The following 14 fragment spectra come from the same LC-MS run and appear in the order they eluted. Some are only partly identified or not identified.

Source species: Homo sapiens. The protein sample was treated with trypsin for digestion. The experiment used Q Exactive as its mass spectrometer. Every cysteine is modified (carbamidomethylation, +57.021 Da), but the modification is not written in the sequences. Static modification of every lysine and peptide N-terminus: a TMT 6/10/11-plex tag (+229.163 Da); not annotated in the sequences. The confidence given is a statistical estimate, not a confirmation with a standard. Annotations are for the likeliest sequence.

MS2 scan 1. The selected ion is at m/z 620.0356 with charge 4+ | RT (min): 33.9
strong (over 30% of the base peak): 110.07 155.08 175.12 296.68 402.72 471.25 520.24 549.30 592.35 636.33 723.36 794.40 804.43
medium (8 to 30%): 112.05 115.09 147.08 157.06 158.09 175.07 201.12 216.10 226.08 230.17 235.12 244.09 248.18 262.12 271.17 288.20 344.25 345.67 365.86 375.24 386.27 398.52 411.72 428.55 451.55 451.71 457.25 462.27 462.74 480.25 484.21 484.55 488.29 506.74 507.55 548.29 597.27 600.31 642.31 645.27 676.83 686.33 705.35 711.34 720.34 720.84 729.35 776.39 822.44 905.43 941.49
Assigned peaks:
Imm-H: 110.07
internal SS-CO: 147.08
internal PG: 155.08
internal SS-H2O: 157.06
y1-NH3: 158.09
internal SS: 175.07
y1: 175.12
internal SL: 201.12
internal SQ: 216.10
tag ion: 230.17
internal HP: 235.12
y2-NH3: 271.17
y2: 288.20
b3-H3PO4^2+: 296.68
b3^2+: 345.67
y3: 375.24
b1: 386.27
b8^3+: 398.52
b5-H3PO4^2+: 402.72
b5^2+: 451.71
y4: 462.27
b6-H3PO4^2+: 471.25
b6^2+: 520.24
b8-H3PO4^2+: 548.29
y5: 549.30
b3-H3PO4: 592.35
b8^2+: 597.27
y6: 636.33
b10-H3PO4^2+: 642.31
y7-H2O: 705.35
y7: 723.36
b12-H3PO4^2+: 729.35
y8-H2O: 776.39
y8: 794.40
b5-H3PO4: 804.43
y9-NH3: 905.43
b6-H3PO4: 941.49
Leading candidate: RHS[+79.9663]PDHPGMGSSQASSSSSLR 99%

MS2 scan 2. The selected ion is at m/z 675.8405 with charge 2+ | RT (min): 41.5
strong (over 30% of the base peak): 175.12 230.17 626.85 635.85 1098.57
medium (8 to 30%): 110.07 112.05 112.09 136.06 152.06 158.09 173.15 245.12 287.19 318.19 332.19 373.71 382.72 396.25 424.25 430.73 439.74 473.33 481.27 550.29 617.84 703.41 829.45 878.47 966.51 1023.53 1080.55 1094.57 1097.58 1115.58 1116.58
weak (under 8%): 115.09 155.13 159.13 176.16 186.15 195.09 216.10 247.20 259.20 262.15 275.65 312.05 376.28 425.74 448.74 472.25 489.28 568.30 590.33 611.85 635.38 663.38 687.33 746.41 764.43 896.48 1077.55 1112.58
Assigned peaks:
Imm-H: 110.07
Imm-R-NH3: 112.09
y1-NH3: 158.09
y1: 175.12
internal HG: 195.09
internal TN: 216.10
tag ion: 230.17
y2-NH3: 245.12
a1: 259.20
y2: 262.15
b1: 287.19
b5-H3PO4^2+: 332.19
b6-H3PO4^2+: 382.72
a2: 396.25
b2: 424.25
b7-H3PO4^2+: 439.74
y4-NH3: 472.25
b3: 481.27
y4: 489.28
b4-H3PO4: 550.29
y5: 590.33
prec-H3PO4^2+: 626.85
b5-H3PO4: 663.38
y6: 703.41
b6-H3PO4: 764.43
y8-H3PO4: 829.45
b7-H3PO4: 878.47
y9-H3PO4: 966.51
Leading candidate: GHGS[+79.9663]LTNISR 99%

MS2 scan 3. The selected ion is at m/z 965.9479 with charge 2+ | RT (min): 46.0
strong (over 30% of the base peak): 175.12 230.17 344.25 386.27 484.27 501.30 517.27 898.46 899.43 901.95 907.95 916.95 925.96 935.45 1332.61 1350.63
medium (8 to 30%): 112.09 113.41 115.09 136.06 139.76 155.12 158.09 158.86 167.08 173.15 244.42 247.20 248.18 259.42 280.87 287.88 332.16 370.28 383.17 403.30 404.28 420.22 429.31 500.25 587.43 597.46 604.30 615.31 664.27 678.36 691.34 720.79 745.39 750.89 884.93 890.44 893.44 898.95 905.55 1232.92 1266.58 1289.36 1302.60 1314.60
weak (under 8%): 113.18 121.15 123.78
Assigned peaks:
Imm-R-NH3: 112.09
y1-NH3: 158.09
y1: 175.12
tag ion: 230.17
y3-NH3: 332.16
b1: 386.27
y4: 420.22
b2-NH3: 484.27
y5-NH3: 500.25
b2: 501.30
y5: 517.27
y6: 604.30
b10-H3PO4^2+: 615.31
y7: 691.34
b7-H3PO4: 898.46
prec-H3PO4^2+: 916.95
y9: 935.45
y14-H3PO4: 1332.61
Leading candidate: RN[+0.9840]GPS[+79.9663]SSPFSSPASSR 90%

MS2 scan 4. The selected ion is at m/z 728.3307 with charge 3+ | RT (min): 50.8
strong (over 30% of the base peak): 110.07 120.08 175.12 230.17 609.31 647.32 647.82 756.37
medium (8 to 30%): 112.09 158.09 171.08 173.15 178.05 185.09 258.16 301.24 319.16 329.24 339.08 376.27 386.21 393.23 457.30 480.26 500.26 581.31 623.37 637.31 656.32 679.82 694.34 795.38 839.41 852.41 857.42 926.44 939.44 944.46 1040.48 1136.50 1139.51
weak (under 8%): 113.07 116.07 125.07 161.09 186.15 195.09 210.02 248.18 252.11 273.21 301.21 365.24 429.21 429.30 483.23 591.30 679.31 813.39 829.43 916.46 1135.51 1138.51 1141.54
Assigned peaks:
Imm-H: 110.07
Imm-R-NH3: 112.09
Imm-F: 120.08
y1-NH3: 158.09
y1: 175.12
internal GH: 195.09
tag ion: 230.17
internal HN: 252.11
y2-H3PO4: 258.16
y5-H3PO4^2+: 319.16
a1: 365.24
y3-H3PO4: 386.21
b1: 393.23
b2: 480.26
y4-H3PO4: 500.26
a3: 581.31
b3-H2O: 591.30
b3: 609.31
y5-H3PO4: 637.31
y6-H3PO4: 694.34
b4: 756.37
y7-H3PO4: 795.38
a5: 829.43
b5-H2O: 839.41
y8-H3PO4: 852.41
b5: 857.42
a6: 916.46
b6-H2O: 926.44
y9-H3PO4: 939.44
b6: 944.46
y10-H3PO4: 1040.48
y11-H3PO4: 1141.54
Leading candidate: YSEFTSTTSGTGHNQT[+79.9663]R 99%

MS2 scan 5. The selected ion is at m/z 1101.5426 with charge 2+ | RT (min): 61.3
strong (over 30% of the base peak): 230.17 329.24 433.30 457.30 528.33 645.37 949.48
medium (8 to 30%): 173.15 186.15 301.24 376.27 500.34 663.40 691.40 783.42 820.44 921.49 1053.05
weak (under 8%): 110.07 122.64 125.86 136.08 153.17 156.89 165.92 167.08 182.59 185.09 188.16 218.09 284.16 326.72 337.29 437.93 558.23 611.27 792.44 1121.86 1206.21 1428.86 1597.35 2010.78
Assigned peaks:
Imm-Y: 136.08
internal SP-H2O: 167.08
internal SP: 185.09
tag ion: 230.17
a1: 301.24
b1: 329.24
y1: 376.27
y2: 433.30
b2: 457.30
a3: 500.34
b3: 528.33
y4: 645.37
a4: 663.40
b4: 691.40
a5: 792.44
b5: 820.44
a6: 921.49
b6: 949.48
Leading candidate: VQAYEEPS[+79.9663]VASSPN[+0.9840]GK 90%

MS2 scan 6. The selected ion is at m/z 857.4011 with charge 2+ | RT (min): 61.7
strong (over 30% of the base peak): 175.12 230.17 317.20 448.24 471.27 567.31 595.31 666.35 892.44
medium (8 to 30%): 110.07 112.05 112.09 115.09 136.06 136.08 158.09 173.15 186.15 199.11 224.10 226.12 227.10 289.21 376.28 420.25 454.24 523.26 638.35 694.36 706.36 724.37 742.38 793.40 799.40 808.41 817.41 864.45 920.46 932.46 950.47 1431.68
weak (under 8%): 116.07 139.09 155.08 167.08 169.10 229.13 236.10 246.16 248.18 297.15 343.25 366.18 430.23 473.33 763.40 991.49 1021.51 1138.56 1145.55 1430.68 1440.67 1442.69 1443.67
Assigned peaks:
Imm-R-NH3: 112.09
internal PG: 155.08
y1-NH3: 158.09
internal AP: 169.10
y1: 175.12
internal PE-CO: 199.11
internal PGA: 226.12
internal PE: 227.10
y2-NH3: 229.13
tag ion: 230.17
y2: 246.16
a1: 289.21
internal PGAA: 297.15
b1: 317.20
a2: 420.25
b2-H2O: 430.23
b2: 448.24
y5-NH3: 454.24
y5: 471.27
a3: 567.31
b3: 595.31
a4: 638.35
b4: 666.35
y8-H3PO4: 724.37
b5: 763.40
prec-H3PO4^2+: 808.41
a6: 864.45
b6: 892.44
y10-H3PO4: 950.47
y11-H3PO4: 1021.51
b9-H3PO4: 1145.55
Leading candidate: SMFAPEPSS[+79.9663]PGAAR 80%; alternatively SMFAPEPS[+79.9663]SPGAAR 15%

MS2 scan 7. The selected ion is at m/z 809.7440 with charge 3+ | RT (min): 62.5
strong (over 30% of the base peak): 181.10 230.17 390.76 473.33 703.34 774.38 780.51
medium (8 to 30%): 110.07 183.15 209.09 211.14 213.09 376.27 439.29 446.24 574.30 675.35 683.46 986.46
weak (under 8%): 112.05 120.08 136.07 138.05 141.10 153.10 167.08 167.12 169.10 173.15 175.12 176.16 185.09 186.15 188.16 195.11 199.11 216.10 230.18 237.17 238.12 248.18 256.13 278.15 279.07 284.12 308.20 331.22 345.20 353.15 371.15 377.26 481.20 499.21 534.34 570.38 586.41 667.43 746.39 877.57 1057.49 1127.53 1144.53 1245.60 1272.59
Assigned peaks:
internal AP-CO: 141.10
internal PP-CO: 167.12
internal AP: 169.10
internal PT-H2O: 181.10
internal PL-CO: 183.15
internal PN[+0.9840]-CO: 185.09
internal PP: 195.11
internal PT: 199.11
internal PL: 211.14
internal PN[+0.9840]: 213.09
tag ion: 230.17
y2^2+: 237.17
internal APN[+0.9840]: 284.12
internal PPL: 308.20
b1: 331.22
y1: 376.27
y5^2+: 390.76
y6^2+: 439.29
b2: 446.24
y2: 473.33
b3: 574.30
y3: 586.41
a4: 675.35
y4: 683.46
b4: 703.34
a5: 746.39
b5: 774.38
y5: 780.51
y6: 877.57
b7: 986.46
b8: 1057.49
Leading candidate: TDQEAPN[+0.9840]AS[+79.9663]QPTPPPLPK 90%

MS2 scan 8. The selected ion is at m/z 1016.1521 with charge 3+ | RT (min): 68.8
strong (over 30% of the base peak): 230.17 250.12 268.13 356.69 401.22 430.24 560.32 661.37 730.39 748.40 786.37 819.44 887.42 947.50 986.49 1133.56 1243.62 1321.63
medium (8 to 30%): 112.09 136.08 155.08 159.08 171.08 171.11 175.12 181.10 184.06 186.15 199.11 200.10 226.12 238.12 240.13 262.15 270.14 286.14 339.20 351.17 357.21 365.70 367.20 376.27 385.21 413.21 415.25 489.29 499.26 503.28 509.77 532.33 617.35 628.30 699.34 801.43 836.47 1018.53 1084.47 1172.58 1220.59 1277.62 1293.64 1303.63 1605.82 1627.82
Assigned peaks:
Imm-R-NH3: 112.09
internal SA: 159.08
internal VA: 171.11
y1: 175.12
internal TP-H2O: 181.10
internal TP: 199.11
internal AQ: 200.10
tag ion: 230.17
y2: 262.15
internal STP-H2O: 268.13
internal STP: 286.14
internal VASV: 357.21
internal PTSV: 385.21
y4-NH3: 413.21
y4: 430.24
b3: 489.29
y5-H3PO4: 499.26
a4: 532.33
b4: 560.32
y6-H3PO4: 628.30
b5: 661.37
y7-H3PO4: 699.34
b6-H2O: 730.39
b6: 748.40
y8-H3PO4: 786.37
b7-H2O: 801.43
b7: 819.44
y9-H3PO4: 887.42
b8: 947.50
y10-H3PO4: 986.49
b9: 1018.53
y10: 1084.47
y12-H3PO4: 1172.58
y13-H3PO4: 1243.62
b12-NH3: 1303.63
y17-H3PO4: 1627.82
Leading candidate: GTTATSAQANSTPTSVASVVTSAES[+79.9663]PASR isolated at M+1 55%; alternatively GTTATSAQAN[+0.9840]STPTSVASVVT[+79.9663]SAESPASR 40%

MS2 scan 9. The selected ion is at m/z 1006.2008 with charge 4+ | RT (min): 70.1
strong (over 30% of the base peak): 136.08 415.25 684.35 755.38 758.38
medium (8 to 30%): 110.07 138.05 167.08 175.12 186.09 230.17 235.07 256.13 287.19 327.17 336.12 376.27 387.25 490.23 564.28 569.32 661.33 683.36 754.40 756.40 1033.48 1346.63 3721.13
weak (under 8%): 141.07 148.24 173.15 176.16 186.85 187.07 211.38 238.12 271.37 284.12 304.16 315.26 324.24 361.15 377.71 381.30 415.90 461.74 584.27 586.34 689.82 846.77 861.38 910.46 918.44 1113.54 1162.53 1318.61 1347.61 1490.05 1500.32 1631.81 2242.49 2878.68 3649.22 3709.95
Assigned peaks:
Imm-Y: 136.08
y1: 175.12
internal GAG: 186.09
tag ion: 230.17
internal PSA-H2O: 238.12
internal PSA: 256.13
b1: 287.19
y2: 304.16
internal PSAA: 327.17
internal YDG: 336.12
a2: 387.25
b2: 415.25
internal PSAAY: 490.23
y4: 564.28
b4: 569.32
internal PPPYE: 584.27
y5: 661.33
b5: 683.36
b6: 754.40
y6: 758.38
y10-H3PO4: 1113.54
Leading candidate: GQPGNAYDGAGQPSAAYLSM[+15.9949]SQGAVANANST[+79.9663]PPPYER isolated at M+2 30%; alternatively GQPGNAYDGAGQPSAAYLSM[+15.9949]SQGAVANANS[+79.9663]TPPPYER isolated at M+2 15%; alternatively GQPGNAY[+79.9663]DGAGQPSAAYLSM[+15.9949]SQGAVANANSTPPPYER isolated at M+2 10%; alternatively GQPGN[+0.9840]AY[+79.9663]DGAGQPSAAYLSM[+15.9949]SQGAVANANSTPPPYER isolated at M+1 10%

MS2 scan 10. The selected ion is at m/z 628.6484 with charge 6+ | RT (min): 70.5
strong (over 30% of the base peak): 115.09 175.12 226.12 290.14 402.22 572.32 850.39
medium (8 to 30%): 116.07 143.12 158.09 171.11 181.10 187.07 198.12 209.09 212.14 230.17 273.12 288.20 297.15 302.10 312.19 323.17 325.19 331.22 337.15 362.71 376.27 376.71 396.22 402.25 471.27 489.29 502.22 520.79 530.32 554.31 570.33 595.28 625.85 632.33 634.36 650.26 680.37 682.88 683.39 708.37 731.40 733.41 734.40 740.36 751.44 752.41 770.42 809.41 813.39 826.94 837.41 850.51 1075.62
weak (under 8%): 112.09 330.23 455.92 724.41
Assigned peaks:
Imm-R-NH3: 112.09
y1-NH3: 158.09
y1: 175.12
tag ion: 230.17
y2-NH3: 273.12
y2: 290.14
internal PQA: 297.15
internal N[+0.9840]GE: 302.10
internal PPQ: 323.17
internal PQV: 325.19
b1: 331.22
internal PQVA: 396.22
b2: 402.25
b3-H2O: 471.27
b3: 489.29
y4: 502.22
y9^2+: 520.79
y10^2+: 570.33
b4-H3PO4: 572.32
y11-NH3^2+: 625.85
y11^2+: 634.36
y12^2+: 682.88
y12^2+ isotope: 683.39
y13^2+: 733.41
y6-NH3: 740.36
b6-H3PO4: 770.42
b6-H2O: 850.39
Leading candidate: TAST[+79.9663]PTPPQTGGGLEPQAN[+0.9840]GETPQVAVIVRPDDR 40%; alternatively TAST[+79.9663]PTPPQTGGGLEPQANGETPQVAVIVRPDDR isolated at M+1 40%

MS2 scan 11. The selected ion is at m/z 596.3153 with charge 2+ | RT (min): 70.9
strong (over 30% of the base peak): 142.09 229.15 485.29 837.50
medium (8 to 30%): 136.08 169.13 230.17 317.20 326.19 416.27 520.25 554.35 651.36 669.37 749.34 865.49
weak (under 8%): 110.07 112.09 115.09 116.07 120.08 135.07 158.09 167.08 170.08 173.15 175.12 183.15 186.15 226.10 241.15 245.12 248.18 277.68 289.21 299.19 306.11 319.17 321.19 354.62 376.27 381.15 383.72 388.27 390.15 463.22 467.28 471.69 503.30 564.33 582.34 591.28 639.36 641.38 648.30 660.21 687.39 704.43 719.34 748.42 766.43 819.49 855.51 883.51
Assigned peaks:
y2: 229.15
tag ion: 230.17
a1: 289.21
b1: 317.20
a2: 388.27
b2: 416.27
b3-H2O: 485.29
b3: 503.30
b4-H2O: 582.34
b5-H3PO4: 669.37
b5-H2O: 749.34
b6-H3PO4: 766.43
b7-H3PO4: 865.49
Leading candidate: SVSPS[+79.9663]PVPL 80%; alternatively SVS[+79.9663]PSPVPL 20%

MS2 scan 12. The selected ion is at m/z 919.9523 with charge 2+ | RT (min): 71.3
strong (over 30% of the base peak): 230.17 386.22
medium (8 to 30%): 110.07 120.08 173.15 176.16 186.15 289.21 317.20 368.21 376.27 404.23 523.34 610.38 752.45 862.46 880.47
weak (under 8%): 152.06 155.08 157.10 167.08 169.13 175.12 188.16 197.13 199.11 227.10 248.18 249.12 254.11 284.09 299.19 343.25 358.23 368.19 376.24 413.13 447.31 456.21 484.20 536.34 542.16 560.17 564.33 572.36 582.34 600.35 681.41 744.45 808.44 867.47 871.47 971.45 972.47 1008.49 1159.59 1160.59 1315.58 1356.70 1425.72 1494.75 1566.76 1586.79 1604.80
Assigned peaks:
Imm-F: 120.08
tag ion: 230.17
a1: 289.21
b1: 317.20
y1: 376.27
b2-H3PO4: 386.22
a2: 456.21
b2: 484.20
y2: 523.34
b4-H3PO4: 582.34
y3: 610.38
y4: 681.41
y5: 752.45
y6: 867.47
y8: 1159.59
Leading candidate: SS[+79.9663]PVYEDAASFK 85%; alternatively SSPVY[+79.9663]EDAASFK 10%

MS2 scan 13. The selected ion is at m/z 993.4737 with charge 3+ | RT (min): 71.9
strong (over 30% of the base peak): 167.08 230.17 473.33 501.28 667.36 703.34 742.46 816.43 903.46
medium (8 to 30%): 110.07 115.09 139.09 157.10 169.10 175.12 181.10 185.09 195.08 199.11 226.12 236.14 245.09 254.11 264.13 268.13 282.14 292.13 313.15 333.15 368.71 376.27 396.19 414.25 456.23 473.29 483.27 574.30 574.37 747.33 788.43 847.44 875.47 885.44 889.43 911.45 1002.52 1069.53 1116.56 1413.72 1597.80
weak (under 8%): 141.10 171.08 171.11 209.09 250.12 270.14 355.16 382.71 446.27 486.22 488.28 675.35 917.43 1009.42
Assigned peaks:
y1: 175.12
tag ion: 230.17
internal PSP-H2O: 264.13
internal PSP: 282.14
b2: 414.25
a3: 473.29
b3-H2O: 483.27
y4: 488.28
b3: 501.28
b5-H3PO4: 667.36
b5-H2O: 747.33
y8: 889.43
b7-H3PO4: 911.45
y9: 1002.52
b7: 1009.42
y10: 1116.56
y13: 1413.72
y15: 1597.80
Leading candidate: PSSPS[+79.9663]PM[+15.9949]PSSTPSPSLNLGNTEEAIR 70%; alternatively PSS[+79.9663]PSPM[+15.9949]PSSTPSPSLNLGNTEEAIR 20%

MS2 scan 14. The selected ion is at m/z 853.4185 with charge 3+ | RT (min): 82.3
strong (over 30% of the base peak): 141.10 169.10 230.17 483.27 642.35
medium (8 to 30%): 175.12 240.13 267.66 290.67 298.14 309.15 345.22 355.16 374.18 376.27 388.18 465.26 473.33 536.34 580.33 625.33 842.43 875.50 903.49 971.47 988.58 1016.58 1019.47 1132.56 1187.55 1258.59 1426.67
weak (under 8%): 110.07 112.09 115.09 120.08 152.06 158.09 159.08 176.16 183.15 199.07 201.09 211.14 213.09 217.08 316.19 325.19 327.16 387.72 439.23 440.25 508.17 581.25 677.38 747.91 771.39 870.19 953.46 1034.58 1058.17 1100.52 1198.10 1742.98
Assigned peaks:
Imm-R-NH3: 112.09
Imm-F: 120.08
internal PA-CO: 141.10
y1-NH3: 158.09
internal AS: 159.08
internal PA: 169.10
y1: 175.12
internal LP-CO: 183.15
internal SE-H2O: 199.07
internal EA: 201.09
internal LP: 211.14
internal SE: 217.08
tag ion: 230.17
internal PAA: 240.13
internal AEP: 298.14
internal PAAS: 327.16
y3: 345.22
internal PAEG: 355.16
internal PPPF: 439.23
b3-H3PO4: 483.27
b4-H3PO4: 580.33
b3: 581.25
y6-NH3: 625.33
y6: 642.35
b5-H3PO4: 677.38
y7: 771.39
y8: 842.43
y9-H2O: 953.46
y9: 971.47
b7: 1019.47
b8-H3PO4: 1034.58
y10: 1100.52
b8: 1132.56
y11: 1187.55
y12: 1258.59
y14: 1426.67
Leading candidate: PSS[+79.9663]PPPFLPAASEEAEPAEGLR 75%; alternatively PS[+79.9663]SPPPFLPAASEEAEPAEGLR 20%